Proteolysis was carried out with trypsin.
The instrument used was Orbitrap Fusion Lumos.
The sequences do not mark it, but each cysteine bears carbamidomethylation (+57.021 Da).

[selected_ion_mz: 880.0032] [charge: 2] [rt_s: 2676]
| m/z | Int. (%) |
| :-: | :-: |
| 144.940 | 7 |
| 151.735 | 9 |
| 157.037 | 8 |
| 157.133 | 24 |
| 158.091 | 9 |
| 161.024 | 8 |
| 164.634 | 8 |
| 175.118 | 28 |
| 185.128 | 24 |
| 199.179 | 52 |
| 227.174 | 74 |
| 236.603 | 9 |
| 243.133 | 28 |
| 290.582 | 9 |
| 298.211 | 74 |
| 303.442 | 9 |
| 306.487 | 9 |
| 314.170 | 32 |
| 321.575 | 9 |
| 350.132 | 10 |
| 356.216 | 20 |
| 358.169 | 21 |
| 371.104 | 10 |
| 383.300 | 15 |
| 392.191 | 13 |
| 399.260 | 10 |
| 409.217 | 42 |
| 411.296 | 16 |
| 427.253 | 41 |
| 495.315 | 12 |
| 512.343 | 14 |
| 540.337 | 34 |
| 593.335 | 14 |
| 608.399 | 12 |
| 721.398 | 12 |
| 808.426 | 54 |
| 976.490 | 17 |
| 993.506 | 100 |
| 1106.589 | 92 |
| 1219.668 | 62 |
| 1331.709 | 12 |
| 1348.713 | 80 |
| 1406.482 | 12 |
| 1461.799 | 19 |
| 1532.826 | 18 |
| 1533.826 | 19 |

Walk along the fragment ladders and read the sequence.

Converting the precursor at m/z 880.0032 (2+) to neutral mass gives 1757.992 Da.

Starting from water plus a proton (19.018), the y series reads from the C-terminus:
y1 175.118: +156.100 = R
y3 409.217: +234.099 = a mass that would fit A + Y, or F + S, or H + P
y5 593.335: +184.118 = a mass that would fit A + L/I
y6 721.398: +128.063 = Q
y7 808.426: +87.028 = S
y9 993.506: +185.080 = a mass that would fit A + N, or G + Q
y10 1106.589: +113.083 = L/I
y11 1219.668: +113.079 = L/I
y12 1348.713: +129.045 = E
y13 1461.799: +113.086 = L/I
y14 1532.826: +71.027 = A
MH+ - last y ion: 226.17 = tentatively L/I + L/I

In the b series, reading runs from the N-terminus and begins at a proton (1.007):
b2 227.174: +226.167 = tentatively L/I + L/I
b3 298.211: +71.037 = A
b4 411.296: +113.085 = L/I
b5 540.337: +129.041 = E

Sequence with mass gaps: <gap 226.167>ALELL<gap 185.080>SQ<gap 184.118><gap 234.099>R. Leu and Ile weigh the same, so both are written L.

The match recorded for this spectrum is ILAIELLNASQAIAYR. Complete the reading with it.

- IL: calculated 226.168, observed 226.167
- NA: calculated 185.080, observed 185.080
- AI: calculated 184.121, observed 184.118
- AY: calculated 234.100, observed 234.099
Peptide mass: 1758.004 Da (calculated).

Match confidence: confident, 99%
Labelled peaks: 157.13 (LA-CO internal), 158.09 (y1-NH3), 175.12 (y1), 185.13 (LA internal), 199.18 (a2), 227.17 (b2), 243.13 (IE internal), 298.21 (b3), 314.17 (AIE internal), 356.22 (IEL internal), 358.17 (ASQA internal), 383.30 (a4), 392.19 (y3-NH3), 409.22 (y3), 411.30 (b4), 427.25 (LAIE internal), 512.34 (a5), 540.34 (b5), 593.34 (y5), 721.40 (y6), 808.43 (y7), 976.49 (y9-NH3), 993.51 (y9), 1106.59 (y10), 1219.67 (y11), 1348.71 (y12), 1461.80 (y13), 1532.83 (y14), 1533.83 (y14 iso1)